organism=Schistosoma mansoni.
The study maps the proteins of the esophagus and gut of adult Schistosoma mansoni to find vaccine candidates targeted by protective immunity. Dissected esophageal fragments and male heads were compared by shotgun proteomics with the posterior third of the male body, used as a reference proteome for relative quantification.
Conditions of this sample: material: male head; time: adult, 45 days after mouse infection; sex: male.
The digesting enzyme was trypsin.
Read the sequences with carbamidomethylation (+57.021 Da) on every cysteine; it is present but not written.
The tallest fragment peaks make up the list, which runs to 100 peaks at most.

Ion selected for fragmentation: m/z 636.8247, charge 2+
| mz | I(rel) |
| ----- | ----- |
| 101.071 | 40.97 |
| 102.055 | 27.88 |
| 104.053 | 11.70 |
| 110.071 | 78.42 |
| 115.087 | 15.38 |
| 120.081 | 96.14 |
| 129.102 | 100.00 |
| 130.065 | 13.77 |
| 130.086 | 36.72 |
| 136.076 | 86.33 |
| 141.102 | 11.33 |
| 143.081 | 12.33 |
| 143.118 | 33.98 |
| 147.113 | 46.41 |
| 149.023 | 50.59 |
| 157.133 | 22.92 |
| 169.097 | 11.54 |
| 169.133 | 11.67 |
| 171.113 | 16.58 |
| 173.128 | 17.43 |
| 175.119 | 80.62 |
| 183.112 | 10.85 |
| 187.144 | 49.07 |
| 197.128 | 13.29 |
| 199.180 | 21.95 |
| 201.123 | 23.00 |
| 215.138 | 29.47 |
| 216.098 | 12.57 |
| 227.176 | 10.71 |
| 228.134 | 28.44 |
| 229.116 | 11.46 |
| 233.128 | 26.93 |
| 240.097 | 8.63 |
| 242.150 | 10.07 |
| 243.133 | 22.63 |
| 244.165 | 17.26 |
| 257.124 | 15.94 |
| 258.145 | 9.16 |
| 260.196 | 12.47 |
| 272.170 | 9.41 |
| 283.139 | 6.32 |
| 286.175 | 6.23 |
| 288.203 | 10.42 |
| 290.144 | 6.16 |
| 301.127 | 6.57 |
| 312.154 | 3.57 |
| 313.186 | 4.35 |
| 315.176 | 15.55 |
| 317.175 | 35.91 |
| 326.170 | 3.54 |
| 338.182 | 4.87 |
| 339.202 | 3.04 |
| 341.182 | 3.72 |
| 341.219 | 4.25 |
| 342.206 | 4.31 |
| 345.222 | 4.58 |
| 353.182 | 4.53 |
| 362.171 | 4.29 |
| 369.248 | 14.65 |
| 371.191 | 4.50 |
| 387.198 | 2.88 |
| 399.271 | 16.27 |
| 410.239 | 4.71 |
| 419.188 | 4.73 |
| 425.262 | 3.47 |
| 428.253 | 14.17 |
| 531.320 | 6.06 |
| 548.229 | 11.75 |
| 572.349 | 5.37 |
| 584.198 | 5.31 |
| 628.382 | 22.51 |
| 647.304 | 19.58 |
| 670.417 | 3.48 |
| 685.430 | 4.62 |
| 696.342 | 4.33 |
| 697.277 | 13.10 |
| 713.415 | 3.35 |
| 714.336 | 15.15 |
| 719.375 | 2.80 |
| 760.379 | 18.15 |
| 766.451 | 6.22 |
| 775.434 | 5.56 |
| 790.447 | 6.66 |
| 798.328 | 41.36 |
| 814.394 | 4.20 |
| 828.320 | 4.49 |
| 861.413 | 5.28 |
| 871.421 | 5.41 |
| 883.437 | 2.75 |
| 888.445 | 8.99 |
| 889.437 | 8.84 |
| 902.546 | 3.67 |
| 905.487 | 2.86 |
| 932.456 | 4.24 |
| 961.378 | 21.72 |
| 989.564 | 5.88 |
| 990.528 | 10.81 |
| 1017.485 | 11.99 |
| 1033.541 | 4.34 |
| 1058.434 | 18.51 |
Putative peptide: AALEQLVEEDR
Probability correct: 0.90
PTMs: none
Intensity explained: 16%
Bond coverage: 9 of 10
Observed mass: 1271.635 Da
Stretches of unproven order: none
Marked peaks:
175.119 y1
290.144 y2
419.188 y3
548.229 y4
647.304 y5
760.379 y6
888.445 y7
1017.485 y8
143.081 b2
871.421 y7-NH3
115.087 a2
101.071 immonium Q
102.055 immonium E